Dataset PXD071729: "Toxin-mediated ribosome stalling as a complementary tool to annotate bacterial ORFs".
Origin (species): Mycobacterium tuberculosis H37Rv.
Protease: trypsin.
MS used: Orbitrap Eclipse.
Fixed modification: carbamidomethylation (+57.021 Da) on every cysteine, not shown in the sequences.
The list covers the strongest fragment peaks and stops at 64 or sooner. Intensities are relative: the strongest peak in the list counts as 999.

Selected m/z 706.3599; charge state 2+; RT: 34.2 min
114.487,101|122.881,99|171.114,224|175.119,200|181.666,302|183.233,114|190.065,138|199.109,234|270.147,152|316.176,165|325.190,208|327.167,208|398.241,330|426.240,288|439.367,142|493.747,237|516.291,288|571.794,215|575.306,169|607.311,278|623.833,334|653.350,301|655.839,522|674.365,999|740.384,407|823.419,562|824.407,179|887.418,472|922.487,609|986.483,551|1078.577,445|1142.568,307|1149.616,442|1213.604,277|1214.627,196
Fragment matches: y1 +R 175.119, y4 +QNV 516.291, y5 +H 653.350, y6 +S 740.384, y7 +M(+15.99) 887.418, y8 +V 986.483, y8++ 493.747, y10 +GV 1142.568, y10++ 571.794, y11 +A 1213.604, y11++ 607.311, y12++ +P 655.839, b2 +TP 199.109, b3 +A 270.147, b4 +G 327.167, b5 +V 426.240, y7-CH4SO 823.419, y8-CH4SO 922.487, y10-CH4SO 1078.577, y11-CH4SO 1149.616, a2 171.114, a5 398.241, prec-CH4SO++ 674.365, internal PAGV 325.190
Leading candidate: TPAGVVM(+15.99)SHQNVR (99%)
Modified residues: oxidation on M7
Elemental formula: C58H98N20O19S
Calculated monoisotopic mass: 1410.7038 Da
Mass error: +1.0 ppm
Share of listed intensity explained: 82%
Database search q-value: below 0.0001
Protein match: Long-chain-fatty-acid--AMP ligase FadD28 (fadD28, P9WQ59)
Order taken from the database: Q10-V12